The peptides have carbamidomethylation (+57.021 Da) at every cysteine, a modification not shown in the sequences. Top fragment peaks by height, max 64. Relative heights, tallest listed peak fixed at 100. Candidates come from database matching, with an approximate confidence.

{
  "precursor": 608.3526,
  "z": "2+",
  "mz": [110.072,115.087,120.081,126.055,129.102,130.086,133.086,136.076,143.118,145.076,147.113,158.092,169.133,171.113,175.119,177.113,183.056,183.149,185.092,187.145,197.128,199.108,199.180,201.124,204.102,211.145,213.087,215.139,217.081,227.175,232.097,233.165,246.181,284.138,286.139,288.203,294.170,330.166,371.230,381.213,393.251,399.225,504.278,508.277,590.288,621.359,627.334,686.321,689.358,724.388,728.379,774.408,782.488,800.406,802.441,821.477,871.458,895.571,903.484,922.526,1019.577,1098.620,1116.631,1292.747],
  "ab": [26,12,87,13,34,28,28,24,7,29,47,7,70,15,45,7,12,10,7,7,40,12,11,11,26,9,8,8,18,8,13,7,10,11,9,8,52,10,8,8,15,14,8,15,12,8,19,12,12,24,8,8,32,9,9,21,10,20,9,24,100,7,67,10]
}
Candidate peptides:
1. VPPTSLIDFVK [firm, 99%]
Molecular formula: C58H94N12O16; Calculated monoisotopic mass: 1214.6911 Da; Matched intensity: 53%; Bonds covered: 9 of 10; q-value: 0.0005; Observed mass: 1214.691 Da
Peak annotations: y1 = 147.113, y2 = 246.181, y3 = 393.251, y4 = 508.277, y5 = 621.359, y7 = 821.477, y8 = 922.526, y9 = 1019.577, y10 = 1116.631, b2 = 197.128, y1-H2O = 129.102, y1-NH3 = 130.086, y10-H2O = 1098.620, a2 = 169.133, PT-CO internal = 171.113, PT internal = 199.108, LI-CO internal = 199.180, SL internal = 201.124, LI internal = 227.175, PTS internal = 286.139, PTSL internal = 399.225, PTSLID internal = 627.334, F immonium = 120.081

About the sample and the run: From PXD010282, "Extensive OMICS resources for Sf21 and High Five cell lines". Species in the dataset: Spodoptera frugiperda and Trichoplusia ni. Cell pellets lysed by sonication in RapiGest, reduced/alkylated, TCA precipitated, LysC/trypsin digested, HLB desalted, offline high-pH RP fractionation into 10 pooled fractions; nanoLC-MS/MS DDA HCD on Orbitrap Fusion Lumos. Conditions of this sample: strain: Sf21; material: cells; extract: tryptic peptides, high pH reversed-phase prefractionated; method: MaxQuant Andromeda peak list, HCD FTMS. Cleavage enzyme: trypsin. Charge deconvolution was applied to those fragments whose charge was readable.